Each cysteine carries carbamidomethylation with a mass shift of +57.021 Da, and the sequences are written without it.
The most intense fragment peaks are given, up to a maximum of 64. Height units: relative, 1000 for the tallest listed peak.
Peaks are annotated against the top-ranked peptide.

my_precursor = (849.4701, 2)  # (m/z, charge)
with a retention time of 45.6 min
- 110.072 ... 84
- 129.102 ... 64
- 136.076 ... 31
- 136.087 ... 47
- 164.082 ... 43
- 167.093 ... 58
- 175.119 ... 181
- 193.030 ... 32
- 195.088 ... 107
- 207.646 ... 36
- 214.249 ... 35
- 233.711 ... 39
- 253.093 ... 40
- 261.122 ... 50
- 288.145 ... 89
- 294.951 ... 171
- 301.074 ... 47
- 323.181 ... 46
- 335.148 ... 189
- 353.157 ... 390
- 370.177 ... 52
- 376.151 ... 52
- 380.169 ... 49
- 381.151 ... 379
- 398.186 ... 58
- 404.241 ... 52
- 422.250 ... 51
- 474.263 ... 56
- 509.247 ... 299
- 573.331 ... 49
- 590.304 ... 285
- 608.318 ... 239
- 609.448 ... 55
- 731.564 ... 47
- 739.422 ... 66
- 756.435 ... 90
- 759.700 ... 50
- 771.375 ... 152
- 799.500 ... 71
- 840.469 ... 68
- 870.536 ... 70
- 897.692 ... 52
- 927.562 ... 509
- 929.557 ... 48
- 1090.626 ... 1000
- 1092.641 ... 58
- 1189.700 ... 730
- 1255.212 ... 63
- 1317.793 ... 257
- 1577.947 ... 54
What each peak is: y1 +R = 175.119, y4 +AVE = 474.263, y5 +V = 573.331, y7 +IL = 799.500, y8 +A = 870.536, y9 +G = 927.562, y10 +Y = 1090.626, y11 +V = 1189.700, y12 +K = 1317.793, y14²⁺ +GH = 756.435, b4 = 381.151, b5 +K = 509.247, b6 +V = 608.318, b7 +Y = 771.375, b6-H2O = 590.304, a4 = 353.157, parent-H2O²⁺ = 840.469, int(GH-CO) = 167.093, int(GH) = 195.088, int(GHK) = 323.181, int(GHKV) = 422.250, immonium H = 110.072, immonium Y = 136.076
Match: ADGHKVYGAILVAVER
Assignment confidence: confident
Alternative assignments: none close
Modifications: none; Formula: C76H124N22O22; Backbone bonds with an ion: 10 of 15; Source protein: TAF6-like RNA polymerase II p300/CBP-associated factor-associated factor 65 kDa subunit 6L (TAF6L, Q9Y6J9); Residues: 353-368; Taxon: Homo sapiens; Neutral mass: 1696.926 Da; Residues the ladder does not order: A1-D2, G3-H4, A13-E15

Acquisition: Species of origin: Homo sapiens. Peptides were produced with trypsin as the protease. Note that fragmentation was by HCD.